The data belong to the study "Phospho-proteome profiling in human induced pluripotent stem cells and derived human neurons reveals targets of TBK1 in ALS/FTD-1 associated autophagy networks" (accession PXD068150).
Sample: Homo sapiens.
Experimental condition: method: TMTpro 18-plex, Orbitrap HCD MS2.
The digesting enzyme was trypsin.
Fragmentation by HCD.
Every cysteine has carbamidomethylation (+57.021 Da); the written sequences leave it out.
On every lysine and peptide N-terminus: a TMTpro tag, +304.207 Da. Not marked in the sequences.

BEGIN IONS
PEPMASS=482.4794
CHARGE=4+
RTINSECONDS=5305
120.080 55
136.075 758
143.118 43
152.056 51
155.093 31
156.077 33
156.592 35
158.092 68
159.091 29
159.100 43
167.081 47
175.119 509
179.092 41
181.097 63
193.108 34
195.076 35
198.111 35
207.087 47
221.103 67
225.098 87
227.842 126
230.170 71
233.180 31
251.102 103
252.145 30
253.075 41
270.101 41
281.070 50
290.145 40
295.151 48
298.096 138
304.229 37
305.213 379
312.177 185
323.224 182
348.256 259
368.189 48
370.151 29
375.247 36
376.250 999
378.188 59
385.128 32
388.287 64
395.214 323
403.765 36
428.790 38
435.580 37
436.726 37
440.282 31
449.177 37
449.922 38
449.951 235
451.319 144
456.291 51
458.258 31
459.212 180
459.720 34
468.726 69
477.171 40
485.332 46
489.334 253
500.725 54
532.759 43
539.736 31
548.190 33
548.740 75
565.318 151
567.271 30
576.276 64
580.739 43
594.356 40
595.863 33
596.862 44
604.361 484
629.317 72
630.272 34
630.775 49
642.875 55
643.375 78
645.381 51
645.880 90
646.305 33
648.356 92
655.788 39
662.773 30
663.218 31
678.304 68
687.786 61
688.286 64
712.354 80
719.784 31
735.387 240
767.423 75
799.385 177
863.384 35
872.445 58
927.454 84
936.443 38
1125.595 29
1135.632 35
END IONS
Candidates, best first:
- ALDYCHSM[+15.9949]GIM[+15.9949]HR [0.99]
Modified residues: oxidation on M8 and oxidation on M11
Formula: C74[13C]7H128N22[15N]2O24S3
Monoisotopic mass: 1925.8871 Da
Backbone bonds with an ion: 12 of 12
Precursor neutral mass: 1925.888 Da
Order not fixed by the main ion series: none
Fragment ions: 376.25 is b1; 136.08 is immonium Y; 175.12 is y1; 604.36 is b3; 305.21 is intact tag; 395.21 is y3-64; 348.26 is a1; 489.33 is b2; 312.18 is y2; 459.21 is y3; 799.39 is y7-64; 565.32 is y5-64; 298.10 is internal CH; 225.10 is internal HS; 927.45 is b5; 712.35 is y6-64; 767.42 is b4; 548.74 is y9-64^2; 629.32 is y5; 468.73 is y8-64^2; 158.09 is y1-17; 678.30 is b9^2; 688.29 is y11-64^2+i; 576.28 is b7^2; 687.79 is y11-64^2; 500.73 is y8^2; 295.15 is y2-17; 207.09 is internal HS-18; 532.76 is b6^2; 580.74 is y9^2; 270.10 is internal CH-28; 936.44 is y8-64; 863.38 is y7; 156.59 is y2^2; 548.19 is internal YCHS; 385.13 is internal CHS; 719.78 is y11^2; 567.27 is b7-18^2